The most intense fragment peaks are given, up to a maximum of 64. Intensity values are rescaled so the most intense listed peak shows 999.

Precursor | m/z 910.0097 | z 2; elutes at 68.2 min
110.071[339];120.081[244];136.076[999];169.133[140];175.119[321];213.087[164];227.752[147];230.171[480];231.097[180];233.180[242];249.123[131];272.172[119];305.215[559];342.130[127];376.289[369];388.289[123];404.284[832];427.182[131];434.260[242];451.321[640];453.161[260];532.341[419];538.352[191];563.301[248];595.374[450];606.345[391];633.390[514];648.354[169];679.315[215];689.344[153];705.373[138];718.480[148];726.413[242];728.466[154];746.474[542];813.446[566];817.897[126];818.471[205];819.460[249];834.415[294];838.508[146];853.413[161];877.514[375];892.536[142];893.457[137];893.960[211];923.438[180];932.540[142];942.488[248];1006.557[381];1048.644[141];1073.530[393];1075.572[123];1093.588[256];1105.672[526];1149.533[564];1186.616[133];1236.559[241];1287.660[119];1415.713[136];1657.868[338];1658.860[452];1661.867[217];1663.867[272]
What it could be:
1. [+304.2071]-VQTIMESMGSK[+304.2071] (probable, 90%)
Elemental formula: C65[13C]14H137N15[15N]4O24S2
Calculated mass: 1817.9876 Da
Error: +9.5 ppm
Explained intensity: 43%
Source protein: ATPase PAAT (PAAT, Q9H8K7)
Protein positions: 189-199
Taxon: Homo sapiens
Order not fixed by the main ion series: none
What each peak is: 451.321 y1 | 538.352 y2 | 595.374 y3 | 726.413 y4 | 813.446 y5 | 942.488 y6 | 1073.530 y7 | 1186.616 y8 | 1287.660 y9 | 1415.713 y10 | 404.284 b1 | 532.341 b2 | 633.390 b3 | 746.474 b4 | 877.514 b5 | 1006.557 b6 | 1093.588 b7 | 728.466 b4-H2O | 1075.572 b7-H2O | 376.289 a1 | 718.480 a4 | 305.215 tag ion

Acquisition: Sample organism: Homo sapiens. Sample details: material: cells. Digestion enzyme: trypsin. Fragmentation type: HCD.